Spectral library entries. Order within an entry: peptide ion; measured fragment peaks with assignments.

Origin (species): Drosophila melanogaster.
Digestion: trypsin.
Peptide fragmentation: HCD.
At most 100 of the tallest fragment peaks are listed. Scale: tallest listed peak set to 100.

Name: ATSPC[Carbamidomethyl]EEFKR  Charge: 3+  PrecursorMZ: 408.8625
100.077, 28
101.072, 10
101.108, 4 "imm(K)"
102.056, 12 "imm(E)"
104.054, 5
110.061, 10
110.072, 58
115.087, 11
116.071, 6
120.081, 66 "imm(F)"
127.087, 12
129.067, 5
129.103, 97
130.051, 55
130.087, 43
133.044, 11 "imm(C(cam))"
133.098, 7
136.076, 37
138.067, 6
141.103, 4
145.098, 30 "a2"
147.077, 91
147.113, 100
148.074, 28
148.111, 5
150.059, 5
155.082, 18 "b2-H2O"
157.098, 19
157.134, 6
161.093, 7
166.062, 35
171.077, 6
171.150, 46
173.093, 19 "b2"
173.129, 8
175.120, 35 "y1"
183.114, 6
185.093, 8
187.091, 8
189.088, 5
199.145, 29
199.181, 6
200.140, 29
201.125, 6
204.135, 4
210.085, 11
211.091, 5
213.088, 7
218.151, 5
223.156, 6
225.646, 4 "y3(2+)"
228.135, 7
230.098, 8
233.166, 69
234.169, 83
235.094, 11
235.108, 6
236.103, 5
242.115, 7 "b3-H2O"
249.161, 11
251.151, 7
258.092, 13
260.162, 9
260.198, 18
261.161, 25
262.165, 25
263.089, 5
278.118, 6
278.153, 7
303.215, 10 "y2"
303.395, 16
310.177, 7
311.688, 7
322.490, 7 "y7(3+)"
325.686, 10
345.124, 5 "SPC[Carbamidomethyl] internal"
368.231, 5
387.133, 5 "PC[Carbamidomethyl]E internal"
420.225, 6
421.206, 9
434.704, 17 "y6(2+)"
438.234, 5
450.284, 14 "y3"
483.231, 66 "y7(2+)"
485.310, 5
491.242, 5
526.748, 19 "y8(2+)"
559.311, 7
566.331, 5
575.318, 9
579.327, 18 "y4"
650.367, 7
675.739, 5
708.370, 39 "y5"
717.378, 6
778.414, 4
779.414, 5
851.380, 6 "y6-NH3"
868.402, 57 "y6"
965.454, 14 "y7"
Estimated confidence: confident, 99%

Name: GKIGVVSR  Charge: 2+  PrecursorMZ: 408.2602
101.072, 2
102.056, 2
110.072, 7
112.088, 5 "imm(R-NH3)"
115.087, 2
116.071, 2
120.082, 23
129.067, 2
129.103, 100
130.066, 3
130.087, 8
132.081, 9
136.076, 9
139.088, 2
141.103, 7
143.082, 3
143.118, 2
144.066, 2
147.113, 7
157.109, 3 "y1-H2O"
158.061, 10
158.093, 5 "y1-NH3"
159.092, 15
166.062, 2
169.098, 9 "b2-NH3"
170.061, 10
171.114, 2
175.120, 31 "y1"
186.125, 57 "b2"
189.088, 3
192.264, 2
197.166, 2
201.124, 2
209.933, 36
226.120, 2
227.104, 2
229.134, 2
233.166, 4
235.109, 2
239.152, 3
241.134, 3
241.156, 2
245.125, 7 "y2-NH3"
258.162, 6
262.152, 5 "y2"
265.131, 2
270.182, 8 "IGV internal"
271.214, 3 "a3"
281.198, 14 "b3-H2O"
282.184, 2 "b3-NH3"
285.168, 3
286.153, 6
299.209, 17 "b3"
303.179, 47
303.214, 2
303.386, 3
303.407, 7
341.257, 2
344.194, 3 "y3-NH3"
356.230, 2 "b4"
358.186, 4
361.221, 9 "y3"
363.200, 2
374.184, 2
379.751, 2 "y7(2+)"
391.211, 5
392.195, 4
399.220, 4
401.216, 3
440.228, 12
443.262, 2 "y4-NH3"
455.300, 2 "b5"
460.291, 8 "y4"
462.269, 4
500.284, 3 "y5-NH3"
512.214, 24
517.312, 97 "y5"
529.312, 8
537.206, 3
539.308, 4
554.231, 2
599.355, 3
610.370, 3
613.369, 3 "y6-NH3"
618.361, 2
628.381, 12
630.396, 100 "y6"
639.328, 2
640.380, 7
650.293, 3
651.287, 3
658.283, 4
668.355, 4
683.387, 2
698.362, 2
702.376, 2
715.360, 2
775.377, 3
792.318, 2
792.404, 58
Estimated confidence: confident, 99%

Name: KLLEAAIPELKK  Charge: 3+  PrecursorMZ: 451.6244
101.108, 1 "a1"
129.103, 40 "y1-H2O"
130.087, 4 "y1-NH3"
147.113, 6 "y1"
155.118, 6
157.134, 1
197.166, 4
199.109, 7 "PE-CO internal"
199.181, 2 "LL-CO internal"
209.724, 21
209.735, 2
214.192, 2 "a2"
215.140, 1 "LE-CO internal"
224.177, 1 "b2-H2O"
225.161, 2 "b2-NH3"
227.104, 23 "PE internal"
227.176, 2 "LL internal"
242.187, 22 "b2"
243.135, 2 "LE internal"
257.197, 2 "y2-H2O"
260.198, 2
272.125, 2 "EAA internal"
275.209, 12 "y2"
285.230, 2
298.693, 6 "y5-H2O(2+)"
303.391, 4
303.412, 2
307.698, 19 "y5(2+)"
313.224, 2
314.172, 4 "LEA internal"
337.261, 1 "b3-H2O"
340.165, 1
340.188, 17 "IPE internal"
353.219, 1 "AAIP internal"
355.271, 3 "b3"
356.219, 1 "LLE internal"
357.214, 2
370.282, 1 "y3-H2O"
371.229, 2 "y10(3+)"
381.215, 1
385.210, 12 "LEAA internal"
388.294, 17 "y3"
416.264, 1
426.309, 3
427.257, 2 "LLEA internal"
453.271, 1 "IPEL internal"
467.290, 1 "b4-NH3"
468.284, 15 "PELK internal"
470.297, 1
484.314, 3 "b4"
486.293, 8
495.295, 2
497.348, 2
498.293, 4
499.327, 4 "y4-H2O"
513.305, 5
515.332, 1
517.337, 10 "y4"
527.320, 1
527.360, 2 "a5"
537.340, 4 "b5-H2O"
538.328, 2 "b5-NH3"
555.352, 21 "b5"
578.371, 2
581.368, 2
596.378, 3 "y5-H2O"
598.395, 13 "a6"
608.380, 10 "b6-H2O"
609.374, 4
614.390, 100 "y5"
626.330, 2
626.390, 71 "b6"
711.481, 3 "a7"
721.466, 1 "b7-H2O"
727.474, 3 "y6"
739.473, 6 "b7"
798.515, 2 "y7"
869.548, 1 "y8"
Estimated confidence: confident, 99%